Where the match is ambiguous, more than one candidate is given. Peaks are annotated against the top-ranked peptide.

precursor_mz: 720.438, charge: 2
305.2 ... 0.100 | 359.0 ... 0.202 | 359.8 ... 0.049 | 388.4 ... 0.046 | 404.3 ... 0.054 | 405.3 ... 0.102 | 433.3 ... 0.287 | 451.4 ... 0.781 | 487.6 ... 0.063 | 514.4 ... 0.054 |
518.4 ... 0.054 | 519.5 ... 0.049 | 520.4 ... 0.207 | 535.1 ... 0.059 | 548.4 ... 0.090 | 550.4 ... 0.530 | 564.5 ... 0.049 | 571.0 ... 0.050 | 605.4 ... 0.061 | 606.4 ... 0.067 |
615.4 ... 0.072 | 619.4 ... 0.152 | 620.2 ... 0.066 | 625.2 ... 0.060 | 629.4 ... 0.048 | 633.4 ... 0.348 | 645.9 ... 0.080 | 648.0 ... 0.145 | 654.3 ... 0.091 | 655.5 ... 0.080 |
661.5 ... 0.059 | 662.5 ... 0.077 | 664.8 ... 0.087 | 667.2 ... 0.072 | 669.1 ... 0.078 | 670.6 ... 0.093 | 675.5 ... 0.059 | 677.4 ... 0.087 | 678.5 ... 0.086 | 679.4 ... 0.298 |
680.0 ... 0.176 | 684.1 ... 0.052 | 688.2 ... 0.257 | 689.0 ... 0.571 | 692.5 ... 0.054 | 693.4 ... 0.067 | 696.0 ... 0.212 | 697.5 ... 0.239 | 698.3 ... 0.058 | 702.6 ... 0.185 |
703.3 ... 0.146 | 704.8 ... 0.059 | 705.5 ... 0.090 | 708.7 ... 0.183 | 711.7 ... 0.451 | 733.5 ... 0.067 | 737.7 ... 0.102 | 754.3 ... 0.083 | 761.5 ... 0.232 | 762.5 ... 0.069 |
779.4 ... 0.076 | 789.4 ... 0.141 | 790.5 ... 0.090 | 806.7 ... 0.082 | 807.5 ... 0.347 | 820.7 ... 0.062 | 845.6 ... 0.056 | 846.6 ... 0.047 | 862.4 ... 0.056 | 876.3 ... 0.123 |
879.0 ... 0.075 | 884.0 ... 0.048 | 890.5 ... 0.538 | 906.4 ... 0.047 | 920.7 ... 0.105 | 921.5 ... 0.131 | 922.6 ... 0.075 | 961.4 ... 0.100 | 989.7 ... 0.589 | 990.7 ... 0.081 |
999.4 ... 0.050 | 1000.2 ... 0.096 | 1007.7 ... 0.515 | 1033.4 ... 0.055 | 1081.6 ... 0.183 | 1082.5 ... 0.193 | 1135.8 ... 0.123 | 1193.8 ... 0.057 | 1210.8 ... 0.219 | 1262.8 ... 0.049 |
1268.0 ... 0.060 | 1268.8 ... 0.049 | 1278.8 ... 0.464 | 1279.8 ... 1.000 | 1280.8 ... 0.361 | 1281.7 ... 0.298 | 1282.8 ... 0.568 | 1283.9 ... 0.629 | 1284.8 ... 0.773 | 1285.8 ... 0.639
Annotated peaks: 451.4 -> y1 +K[+304.2071], 564.5 -> y2 +L, 679.4 -> y3 +D, 807.5 -> y4 +Q, 404.3 -> y4++, 1007.7 -> y6 +VT, 433.3 -> b2 +[+304.2071]-AG, 633.4 -> b4 +VT, 761.5 -> b5 +Q, 989.7 -> b7 +DL, 661.5 -> y3-H2O, 662.5 -> y3-NH3, 514.4 -> b3-H2O, 615.4 -> b4-H2O, 405.3 -> a2, 605.4 -> a4, 733.5 -> a5, 711.7 -> prec-H2O++, 762.5 -> b5 isotope, 990.7 -> b7 isotope
Candidates, best first:
* [+304.2071]-AGVTQDLK[+304.2071] (medium)
* [+304.2071]-GGLTQDLK[+304.2071] (very low)

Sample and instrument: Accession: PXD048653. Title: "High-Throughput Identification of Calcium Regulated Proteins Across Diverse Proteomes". Sample origin: Homo sapiens. Proteome integral solubility alteration (PISA) thermal stability assays were used to find proteins whose thermostability changes with calcium, across human cell lysate, yeast lysate and mouse mitochondria. In these runs, HEK293T lysates treated with EGTA, calcium, magnesium or calcium plus magnesium were heated over a 42-62 °C gradient, and the soluble fractions were TMTpro-multiplexed and fractionated. HEK293T lysate mixed with EGTA, CaCl2, MgCl2 or both, heated 42-62 °C, soluble fraction collected; reduced, alkylated, SP3 cleanup, LysC/trypsin digestion, TMTpro labelling, fractionation; Orbitrap Eclipse LC-MS/MS. Conditions of this sample: strain: HEK293T; material: cell lysate, soluble fraction after heating; treatment: thermal gradient 42-62 °C (PISA); fraction: 2. Protease for the digest: trypsin. Fragmentation was carried out by CID, with Orbitrap Eclipse as the instrument. Low-resolution MS/MS; allow 0.5 m/z on fragment masses.